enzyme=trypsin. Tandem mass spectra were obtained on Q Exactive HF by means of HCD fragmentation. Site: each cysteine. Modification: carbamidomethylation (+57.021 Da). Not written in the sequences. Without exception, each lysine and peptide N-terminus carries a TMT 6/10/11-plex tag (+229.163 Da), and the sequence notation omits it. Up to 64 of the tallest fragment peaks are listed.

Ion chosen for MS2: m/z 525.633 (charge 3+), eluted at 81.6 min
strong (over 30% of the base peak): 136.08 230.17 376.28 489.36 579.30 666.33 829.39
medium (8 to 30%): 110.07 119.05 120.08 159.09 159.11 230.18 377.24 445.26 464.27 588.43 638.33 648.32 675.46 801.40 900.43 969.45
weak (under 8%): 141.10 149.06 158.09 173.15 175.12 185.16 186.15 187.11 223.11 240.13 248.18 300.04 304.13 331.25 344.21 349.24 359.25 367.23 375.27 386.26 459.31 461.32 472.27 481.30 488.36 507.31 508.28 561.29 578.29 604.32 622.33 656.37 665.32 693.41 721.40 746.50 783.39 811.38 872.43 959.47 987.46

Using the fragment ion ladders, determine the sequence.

The precursor is at m/z 525.633, its charge is 3+, and its neutral mass is 1573.877 Da.

y series from the C-terminal end, starting value H2O + H+ (19.018):
y1 376.28: +357.26 = K(+229.16)
y2 489.36: +113.08 = L/I
y3 588.43: +99.07 = V
y4 675.46: +87.03 = S
y5 746.50: +71.04 = A
MH+ - last y ion: 828.38 = a gap that this step does not resolve

b ions, from the N-terminus, starting at a proton (1.007):
b1 377.24: +376.23 = F with the terminal +229.16
b2 464.27: +87.03 = S
b3 579.30: +115.03 = D
b4 666.33: +87.03 = S
b5 829.39: +163.06 = Y
b6 900.43: +71.04 = A
b7 987.46: +87.03 = S
Step from the last b ion to MH+ less water: 569.41 = a gap that this step does not resolve

matched_peptide = FSDSYASVIK; calculated_mass = 1573.876 Da. Note that the steps do not separate L from I.

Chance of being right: 99%
What each peak is: 120.08 [F immonium], 136.08 [Y immonium], 159.11 [internal-SV-CO], 187.11 [internal-SV], 230.17 [intact tag], 349.24 [a1], 359.25 [y1-NH3], 376.28 [y1], 377.24 [b1], 464.27 [b2], 489.36 [y2], 561.29 [b3-H2O], 579.30 [b3], 588.43 [y3], 638.33 [a4], 648.32 [b4-H2O], 666.33 [b4], 675.46 [y4], 746.50 [y5], 801.40 [a5], 811.38 [b5-H2O], 829.39 [b5], 872.43 [a6], 900.43 [b6], 959.47 [a7], 969.45 [b7-H2O], 987.46 [b7]